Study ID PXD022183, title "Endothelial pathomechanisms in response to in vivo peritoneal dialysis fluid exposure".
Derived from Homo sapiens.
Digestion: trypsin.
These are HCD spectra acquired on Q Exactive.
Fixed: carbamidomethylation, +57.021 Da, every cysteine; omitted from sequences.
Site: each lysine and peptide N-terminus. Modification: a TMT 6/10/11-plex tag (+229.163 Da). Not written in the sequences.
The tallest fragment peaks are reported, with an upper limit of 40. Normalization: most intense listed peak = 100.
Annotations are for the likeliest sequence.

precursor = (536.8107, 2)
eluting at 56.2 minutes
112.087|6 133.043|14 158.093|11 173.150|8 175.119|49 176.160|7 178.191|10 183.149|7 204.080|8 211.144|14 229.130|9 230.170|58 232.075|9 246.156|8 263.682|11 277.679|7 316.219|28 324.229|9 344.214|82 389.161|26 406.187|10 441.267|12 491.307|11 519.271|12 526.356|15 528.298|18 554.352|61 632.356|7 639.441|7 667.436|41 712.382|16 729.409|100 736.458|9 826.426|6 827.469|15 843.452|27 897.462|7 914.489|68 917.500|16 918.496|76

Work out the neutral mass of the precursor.
M = (m/z − 1.00728) × 2 = 1071.607 Da.

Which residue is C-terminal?
Arginine (R)

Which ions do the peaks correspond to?
175.12 = y1 +R, 246.16 = y2 +A, 406.19 = y3 +C, 519.27 = y4 +I, 632.36 = y5 +L, 729.41 = y6 +P, 344.21 = b1 +N, 441.27 = b2 +P, 554.35 = b3 +L, 667.44 = b4 +I, 827.47 = b5 +C, 158.09 = y1-NH3, 229.13 = y2-NH3, 389.16 = y3-NH3, 712.38 = y6-NH3, 316.22 = a1, 526.36 = a3, 639.44 = a4, 528.30 = parent-NH3(2+), 183.15 = int PL-CO, 204.08 = int CA-CO, 211.14 = int PL, 232.08 = int CA, 324.23 = int PLI, 112.09 = Imm-R-NH3, 133.04 = Imm-C(cam), 230.17 = intact tag

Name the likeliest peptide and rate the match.
NPLICAR 0.99

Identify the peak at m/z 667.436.
m/z 667.436 corresponds to b4, i.e. the first 4 residues (NPLI), charge 1+.

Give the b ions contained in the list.
b1, b2, b3, b4 and b5.